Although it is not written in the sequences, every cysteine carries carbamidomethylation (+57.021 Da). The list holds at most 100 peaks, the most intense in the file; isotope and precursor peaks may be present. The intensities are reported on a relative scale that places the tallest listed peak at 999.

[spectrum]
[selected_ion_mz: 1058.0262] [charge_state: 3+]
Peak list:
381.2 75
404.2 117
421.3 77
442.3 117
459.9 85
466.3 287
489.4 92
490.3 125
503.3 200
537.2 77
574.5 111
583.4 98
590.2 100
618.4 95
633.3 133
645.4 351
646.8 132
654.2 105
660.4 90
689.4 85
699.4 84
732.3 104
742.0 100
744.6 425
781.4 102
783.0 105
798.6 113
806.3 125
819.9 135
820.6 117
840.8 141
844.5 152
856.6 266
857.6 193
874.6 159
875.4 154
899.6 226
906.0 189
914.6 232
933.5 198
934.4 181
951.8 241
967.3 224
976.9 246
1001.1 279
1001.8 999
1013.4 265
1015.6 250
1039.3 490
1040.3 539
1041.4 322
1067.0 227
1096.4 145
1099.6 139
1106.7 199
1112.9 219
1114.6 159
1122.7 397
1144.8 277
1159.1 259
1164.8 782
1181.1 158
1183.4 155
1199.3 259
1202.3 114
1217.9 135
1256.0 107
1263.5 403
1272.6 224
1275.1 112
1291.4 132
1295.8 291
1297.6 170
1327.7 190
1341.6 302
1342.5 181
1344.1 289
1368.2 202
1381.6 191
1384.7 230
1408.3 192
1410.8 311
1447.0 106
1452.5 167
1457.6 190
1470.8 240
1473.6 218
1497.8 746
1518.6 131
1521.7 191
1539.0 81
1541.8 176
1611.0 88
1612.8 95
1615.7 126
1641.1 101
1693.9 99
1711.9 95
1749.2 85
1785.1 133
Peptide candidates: no confident match
Observed mass: 3171.057 Da

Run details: Sampled organism(s): Staphylococcus aureus subsp. aureus str. Newman. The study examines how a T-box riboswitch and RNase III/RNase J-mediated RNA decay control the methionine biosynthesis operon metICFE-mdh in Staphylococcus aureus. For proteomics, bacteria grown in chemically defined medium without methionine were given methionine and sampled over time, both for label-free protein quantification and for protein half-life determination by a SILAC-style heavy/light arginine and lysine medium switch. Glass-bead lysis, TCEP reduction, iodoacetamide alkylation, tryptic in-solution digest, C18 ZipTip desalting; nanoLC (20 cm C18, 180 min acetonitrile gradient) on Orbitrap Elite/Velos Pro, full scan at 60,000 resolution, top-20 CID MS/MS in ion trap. The sample: strain: Newman; material: cells; medium: chemically defined medium without methionine; treatment: methionine addition after methionine deprivation; dose: 10 mM methionine. The protease used was trypsin. Fragments were measured at unit resolution, so match them within 0.5 m/z.